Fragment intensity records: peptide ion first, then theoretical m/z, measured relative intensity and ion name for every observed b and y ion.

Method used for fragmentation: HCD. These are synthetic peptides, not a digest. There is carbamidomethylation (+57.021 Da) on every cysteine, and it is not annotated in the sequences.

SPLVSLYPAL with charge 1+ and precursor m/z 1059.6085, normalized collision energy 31
MZ=185.092|INT=0.12 b2
MZ=298.176|INT=0.92 b3
MZ=300.192|INT=0.93 y3
MZ=397.245|INT=1.00 b4
MZ=463.255|INT=0.54 y4
MZ=484.277|INT=0.47 b5
MZ=597.361|INT=0.53 b6
MZ=760.424|INT=0.35 b7

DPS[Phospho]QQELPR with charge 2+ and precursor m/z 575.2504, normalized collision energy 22
MZ=175.119|INT=0.06 y1
MZ=213.087|INT=0.13 b2
MZ=272.172|INT=1.00 y2
MZ=321.682|INT=0.03 y5++
MZ=380.085|INT=0.07 b3
MZ=385.256|INT=0.38 y3
MZ=385.711|INT=0.02 y6++
MZ=469.211|INT=0.03 y7++
MZ=508.144|INT=0.08 b4
MZ=514.298|INT=0.31 y4
MZ=517.737|INT=0.87 y8++
MZ=636.203|INT=0.10 b5
MZ=642.357|INT=0.41 y5
MZ=765.245|INT=0.23 b6
MZ=770.416|INT=0.16 y6
MZ=878.329|INT=0.32 b7
MZ=937.414|INT=0.14 y7

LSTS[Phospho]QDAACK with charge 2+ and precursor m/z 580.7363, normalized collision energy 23
MZ=147.113|INT=0.31 y1
MZ=201.123|INT=0.53 b2
MZ=302.171|INT=0.05 b3
MZ=307.143|INT=0.45 y2
MZ=378.181|INT=0.36 y3
MZ=449.218|INT=0.30 y4
MZ=469.169|INT=0.04 b4
MZ=480.678|INT=1.00 y8++
MZ=524.194|INT=0.61 y9++
MZ=564.245|INT=0.39 y5
MZ=597.228|INT=0.04 b5
MZ=692.303|INT=0.20 y6
MZ=712.255|INT=0.17 b6
MZ=783.292|INT=0.04 b7
MZ=854.329|INT=0.07 b8
MZ=859.302|INT=0.34 y7
MZ=960.349|INT=0.45 y8
MZ=1014.360|INT=0.07 b9
MZ=1047.381|INT=0.38 y9

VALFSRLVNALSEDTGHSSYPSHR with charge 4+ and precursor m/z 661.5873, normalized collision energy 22
MZ=171.113|INT=0.15 b2
MZ=175.119|INT=0.02 y1
MZ=284.197|INT=0.05 b3
MZ=394.245|INT=0.02 b7++
MZ=431.265|INT=0.02 b4
MZ=443.779|INT=0.03 b8++
MZ=487.211|INT=0.01 y13+++
MZ=496.263|INT=0.03 y4
MZ=500.801|INT=0.04 b9++
MZ=536.319|INT=0.12 b10++
MZ=586.599|INT=0.02 y16+++
MZ=592.861|INT=0.04 b11++
MZ=622.276|INT=0.04 y11++
MZ=662.341|INT=1.00 b19+++
MZ=686.797|INT=0.04 y12++
MZ=709.351|INT=0.02 y19+++
MZ=730.313|INT=0.37 y13++
MZ=738.361|INT=0.09 y20+++
MZ=758.412|INT=0.03 b14++
MZ=786.856|INT=0.10 y14++
MZ=787.384|INT=0.41 y21+++
MZ=822.374|INT=0.06 y15++
MZ=825.079|INT=0.54 y22+++
MZ=848.758|INT=0.16 y23+++
MZ=879.396|INT=0.12 y16++
MZ=1071.631|INT=0.03 b10

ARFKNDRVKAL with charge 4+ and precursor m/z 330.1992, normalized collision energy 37
MZ=132.102|INT=0.47 y1
MZ=203.139|INT=0.11 y2
MZ=228.146|INT=1.00 b2
MZ=296.831|INT=0.07 b7+++
MZ=309.180|INT=0.07 b5++
MZ=331.234|INT=0.04 y3
MZ=366.693|INT=0.04 b6++
MZ=372.553|INT=0.04 b9+++
MZ=375.214|INT=0.22 b3
MZ=444.744|INT=0.36 b7++
MZ=494.278|INT=0.16 b8++
MZ=503.309|INT=0.33 b4
MZ=558.325|INT=0.16 b9++
MZ=586.404|INT=0.04 y5
MZ=617.352|INT=0.04 b5
MZ=701.430|INT=0.04 y6
MZ=732.379|INT=0.20 b6
MZ=815.473|INT=0.04 y7

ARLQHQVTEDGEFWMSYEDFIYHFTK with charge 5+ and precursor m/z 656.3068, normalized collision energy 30
MZ=147.113|INT=0.10 y1
MZ=248.160|INT=0.06 y2
MZ=367.706|INT=0.08 b6++
MZ=395.229|INT=0.07 y3
MZ=417.241|INT=0.06 b7++
MZ=467.764|INT=0.07 b8++
MZ=469.288|INT=0.03 b4
MZ=532.288|INT=0.22 y4
MZ=535.769|INT=0.06 y8++
MZ=589.799|INT=0.21 b10++
MZ=600.290|INT=0.09 y9++
MZ=606.347|INT=0.11 b5
MZ=618.310|INT=0.29 b11++
MZ=681.822|INT=0.12 y10++
MZ=682.831|INT=1.00 b12++
MZ=695.351|INT=0.20 y5
MZ=725.338|INT=0.35 y11++
MZ=734.406|INT=0.09 b6
MZ=756.365|INT=0.45 b13++
MZ=790.858|INT=0.26 y12++
MZ=808.435|INT=0.10 y6
MZ=833.474|INT=0.12 b7
MZ=849.405|INT=0.09 b14++
MZ=934.522|INT=0.03 b8
MZ=955.504|INT=0.08 y7
MZ=1070.531|INT=0.12 y8
MZ=1199.573|INT=0.09 y9
MZ=1449.668|INT=0.03 y11

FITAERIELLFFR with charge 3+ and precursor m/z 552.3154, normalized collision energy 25
MZ=261.160|INT=0.07 b2
MZ=469.256|INT=0.01 y3
MZ=611.851|INT=0.02 y9++
MZ=647.369|INT=0.07 y10++
MZ=697.893|INT=1.00 y11++
MZ=754.435|INT=0.06 y12++